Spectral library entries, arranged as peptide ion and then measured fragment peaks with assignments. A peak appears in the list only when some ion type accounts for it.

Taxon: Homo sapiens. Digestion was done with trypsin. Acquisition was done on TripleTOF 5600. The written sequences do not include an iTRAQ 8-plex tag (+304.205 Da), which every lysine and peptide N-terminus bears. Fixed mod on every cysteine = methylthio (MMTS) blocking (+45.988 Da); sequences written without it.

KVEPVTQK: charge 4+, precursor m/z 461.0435
(169.133, 23)[internal-PV-CO] (197.129, 10)[internal-PV] (305.210, 27)[tag ion] (369.257, 93)[b1 2+] (418.793, 32)[b2 2+]
(433.305, 19)[y1-H2O] (451.312, 100)[y1] (483.312, 93)[b3 2+] (531.836, 13)[b4 2+] (561.367, 10)[y2-H2O]
(562.349, 24)[y2-NH3] (579.375, 13)[y2] (581.378, 14)[b5 2+] (680.428, 22)[y3]
Reliability: secure, 99%

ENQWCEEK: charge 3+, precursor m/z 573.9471
(159.092, 100)[immonium W] (305.212, 12)[tag ion] (434.254, 33)[b1] (451.315, 30)[y1] (548.292, 19)[b2]
(562.354, 10)[y2-H2O] (580.370, 17)[y2] (676.360, 44)[b3] (709.410, 10)[y3] (834.442, 7)[a4]
(858.398, 19)[y4] (862.426, 8)[b4]
Reliability: secure, 99%

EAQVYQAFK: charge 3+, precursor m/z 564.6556
(136.077, 45)[immonium Y] (434.257, 17)[b1] (451.314, 100)[y1] (505.300, 7)[b2] (598.383, 22)[y2]
(633.355, 23)[b3] (669.429, 11)[y3] (732.416, 13)[b4]
Reliability: secure, 99%

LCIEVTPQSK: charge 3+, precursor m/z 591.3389
(305.211, 41)[tag ion] (382.236, 24)[y4 2+] (418.292, 87)[b1] (451.313, 81)[y1] (538.345, 100)[y2]
(567.291, 49)[b2] (652.374, 18)[a3] (662.365, 21)[b3-H2O] (666.419, 19)[y3] (680.378, 29)[b3]
(763.466, 50)[y4] (809.424, 97)[b4] (908.489, 16)[b5]
Reliability: probable, 90%